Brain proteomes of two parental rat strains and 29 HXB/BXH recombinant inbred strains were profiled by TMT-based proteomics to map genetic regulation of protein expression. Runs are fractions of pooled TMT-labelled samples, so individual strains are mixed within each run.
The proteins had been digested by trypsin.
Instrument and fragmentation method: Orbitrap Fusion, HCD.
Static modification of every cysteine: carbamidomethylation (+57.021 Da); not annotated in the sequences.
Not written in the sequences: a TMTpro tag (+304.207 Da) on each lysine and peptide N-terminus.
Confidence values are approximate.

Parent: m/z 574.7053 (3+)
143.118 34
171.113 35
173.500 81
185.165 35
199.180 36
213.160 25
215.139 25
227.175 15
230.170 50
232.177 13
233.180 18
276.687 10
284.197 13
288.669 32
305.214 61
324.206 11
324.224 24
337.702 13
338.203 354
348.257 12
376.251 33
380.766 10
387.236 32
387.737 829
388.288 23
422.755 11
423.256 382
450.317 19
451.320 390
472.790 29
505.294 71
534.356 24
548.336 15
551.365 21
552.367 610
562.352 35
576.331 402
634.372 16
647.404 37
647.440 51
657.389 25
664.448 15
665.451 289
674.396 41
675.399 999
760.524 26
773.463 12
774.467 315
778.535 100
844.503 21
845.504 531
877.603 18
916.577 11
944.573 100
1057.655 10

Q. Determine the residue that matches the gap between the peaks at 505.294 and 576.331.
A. The gap amounts to 71.037; the matching residue is alanine (A) at residue mass 71.037.

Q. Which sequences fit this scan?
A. AEAVVAVLLTK - 0.99

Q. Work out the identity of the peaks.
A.
ion	m/z
b4	675.399
y2	552.367
b6	845.504
b3	576.331
y1	451.320
b5	774.467
y3	665.451
y4	778.535
b7	944.573
b2	505.294
whole tag	305.214
y3-H2O	647.440
a4	647.404
int. LL-CO	199.180
int. VL-CO	185.165
int. AV	171.113
int. AV-CO	143.118
b1	376.251
y4-H2O	760.524
b4-H2O	657.389
int. LT	215.139
int. VL	213.160
y2-H2O	534.356
y3-H2O^2	324.224
y5	877.603
a3	548.336
int. LL	227.175
int. AVL	284.197
a1	348.257
a7	916.577
y4-H2O^2	380.766
b8	1057.655
y2^2	276.687

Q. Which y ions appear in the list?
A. y1, y2, y3, y4 and y5.

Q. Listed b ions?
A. b1, b2, b3, b4, b5, b6, b7 and b8.

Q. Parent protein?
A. Fatty acid synthase (Fasn, P12785), residues 225 to 235.

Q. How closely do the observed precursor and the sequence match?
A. The calculated m/z is 574.7055, so the error is -0.4 ppm.